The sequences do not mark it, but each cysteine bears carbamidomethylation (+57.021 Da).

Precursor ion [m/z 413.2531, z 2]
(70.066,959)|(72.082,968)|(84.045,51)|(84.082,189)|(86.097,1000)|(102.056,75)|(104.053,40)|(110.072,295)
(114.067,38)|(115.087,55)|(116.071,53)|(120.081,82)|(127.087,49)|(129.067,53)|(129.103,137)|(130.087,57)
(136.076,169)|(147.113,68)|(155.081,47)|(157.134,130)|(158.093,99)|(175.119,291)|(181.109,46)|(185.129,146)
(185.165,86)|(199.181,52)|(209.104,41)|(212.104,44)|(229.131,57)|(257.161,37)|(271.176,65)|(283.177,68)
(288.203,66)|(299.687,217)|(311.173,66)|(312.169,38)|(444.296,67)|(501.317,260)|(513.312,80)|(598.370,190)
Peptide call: AGVPGGVIR
Probability: 99%
Mods: none
Matched intensity: 68%
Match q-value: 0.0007
Protein: RPA-related protein RADX (RADX, Q6NSI4)
Protein's organism: Homo sapiens
Order taken from the database: A1-G2, G6-V7
Peak identities: L/I immonium 86.097 | V immonium 72.082 | P immonium 70.066 | y1+ 175.119 | y5+ 501.317 | y6++ 299.687 | y6+ 598.370 | y1-NH3+ 158.093 | y4+ 444.296 | internal-GVPG 311.173 | y2+ 288.203 | y2-NH3+ 271.176 | b2+ 129.067 | internal-PG-CO 127.087 | internal-PG 155.081 | internal-PGG 212.104

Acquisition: Species: Homo sapiens. enzyme=trypsin. Instrument: Q Exactive (fragmentation by HCD).